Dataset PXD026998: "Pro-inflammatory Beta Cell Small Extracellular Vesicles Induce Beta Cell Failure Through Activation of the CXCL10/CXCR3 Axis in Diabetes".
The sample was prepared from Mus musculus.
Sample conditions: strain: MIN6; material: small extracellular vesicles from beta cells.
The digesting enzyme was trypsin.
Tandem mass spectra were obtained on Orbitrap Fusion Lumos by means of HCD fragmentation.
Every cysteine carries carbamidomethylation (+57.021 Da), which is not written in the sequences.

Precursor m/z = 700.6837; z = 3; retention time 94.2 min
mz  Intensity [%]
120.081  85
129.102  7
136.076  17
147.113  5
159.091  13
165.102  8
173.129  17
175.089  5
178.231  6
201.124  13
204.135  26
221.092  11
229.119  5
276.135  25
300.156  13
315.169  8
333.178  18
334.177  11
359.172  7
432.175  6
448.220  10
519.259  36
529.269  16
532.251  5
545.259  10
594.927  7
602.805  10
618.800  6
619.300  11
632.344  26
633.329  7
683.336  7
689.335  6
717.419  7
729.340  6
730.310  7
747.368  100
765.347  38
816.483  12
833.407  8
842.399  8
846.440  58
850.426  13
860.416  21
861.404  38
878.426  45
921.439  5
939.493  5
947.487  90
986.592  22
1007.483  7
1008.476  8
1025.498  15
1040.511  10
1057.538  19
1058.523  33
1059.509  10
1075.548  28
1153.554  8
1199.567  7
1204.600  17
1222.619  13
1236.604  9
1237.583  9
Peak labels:
- 147.113: y1
- 204.135: y2
- 333.178: y3
- 519.259: y4
- 632.344: y5
- 747.368: y6
- 846.440: y7
- 947.487: y8
- 1075.548: y9
- 1222.619: y10
- 221.092: b2
- 334.177: b3
- 448.220: b4
- 765.347: b7
- 878.426: b8
- 1025.498: b9
- 1153.554: b10
- 129.102: y1-H2O
- 315.169: y3-H2O
- 1057.538: y9-H2O
- 1058.523: y9-NH3
- 529.269: y9-H2O^2
- 1204.600: y10-H2O
- 602.805: y10-H2O^2
- 860.416: b8-H2O
- 861.404: b8-NH3
- 1007.483: b9-H2O
- 1008.476: b9-NH3
- 1236.604: b11-H2O
- 1237.583: b11-NH3
- 173.129: internal-TV-CO
- 201.124: internal-TV
- 229.119: internal-DI
- 276.135: internal-FQ
- 432.175: internal-NTTD
- 120.081: F immonium
- 136.076: Y immonium
- 159.091: W immonium
Best hit: YGINTTDIFQTVDLWEGK [high, 99%]
Chemical formula: C96H142N22O31
Monoisotopic mass: 2099.0211 Da
Error: +3.9 ppm
Intensity explained: 81%
Bond coverage: 14 of 17
From protein: Transgelin-2 (Tagln2, Q9WVA4)
Taxon: Mus musculus
Observed mass: 2099.029 Da
Order not shown by the fragments: Y1-G2, T5-D7